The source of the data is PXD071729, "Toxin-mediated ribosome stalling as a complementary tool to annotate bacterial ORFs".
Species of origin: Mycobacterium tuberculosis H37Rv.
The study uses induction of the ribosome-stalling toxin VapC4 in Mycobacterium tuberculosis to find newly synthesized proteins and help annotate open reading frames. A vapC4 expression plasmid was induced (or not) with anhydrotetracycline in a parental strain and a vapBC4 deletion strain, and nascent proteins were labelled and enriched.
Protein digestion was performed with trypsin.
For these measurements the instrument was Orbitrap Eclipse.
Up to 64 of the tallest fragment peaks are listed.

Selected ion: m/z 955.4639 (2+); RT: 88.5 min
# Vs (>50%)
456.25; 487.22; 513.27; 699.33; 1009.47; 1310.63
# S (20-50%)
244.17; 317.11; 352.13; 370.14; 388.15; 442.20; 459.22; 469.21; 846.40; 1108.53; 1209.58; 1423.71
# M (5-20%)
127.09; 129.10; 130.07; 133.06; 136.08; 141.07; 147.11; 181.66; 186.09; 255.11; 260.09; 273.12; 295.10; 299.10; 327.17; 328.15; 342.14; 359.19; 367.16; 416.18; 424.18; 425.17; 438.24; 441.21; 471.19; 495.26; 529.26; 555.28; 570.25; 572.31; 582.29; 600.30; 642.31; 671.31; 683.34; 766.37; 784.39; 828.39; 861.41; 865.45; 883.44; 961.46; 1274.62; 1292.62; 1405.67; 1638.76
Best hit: AGGSDVITTVYFGEGPPDK
Posterior probability: 0.99
Calculated mass: 1908.9105 Da
Precursor error: +1.4 ppm
Intensity explained: 75%
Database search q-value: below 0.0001
From protein: Secreted protein (Rv3572, I6X7P2)
Species: Mycobacterium tuberculosis
Measured neutral mass: 1908.913 Da
Order not shown by the fragments: A1-G3, P17-D18
Peaks accounted for: y1 = 147.11 | y3 = 359.19 | y4 = 456.25 | y5 = 513.27 | y6 = 642.31 | y7 = 699.33 | y8 = 846.40 | y9 = 1009.47 | y10 = 1108.53 | y11 = 1209.58 | y12 = 1310.63 | y13 = 1423.71 | b3 = 186.09 | b4 = 273.12 | b5 = 388.15 | b6 = 487.22 | b7 = 600.30 | y1-H2O = 129.10 | y4-H2O = 438.24 | y5-H2O = 495.26 | y8-H2O = 828.39 | y12-H2O = 1292.62 | b4-H2O = 255.11 | b5-H2O = 370.14 | b6-H2O = 469.21 | b7-H2O = 582.29 | b8-H2O = 683.34 | b9-H2O = 784.39 | a6 = 459.22 | a7 = 572.31 | internal GSD = 260.09 | internal GGSD = 317.11 | internal GPPD = 367.16 | Y immonium = 136.08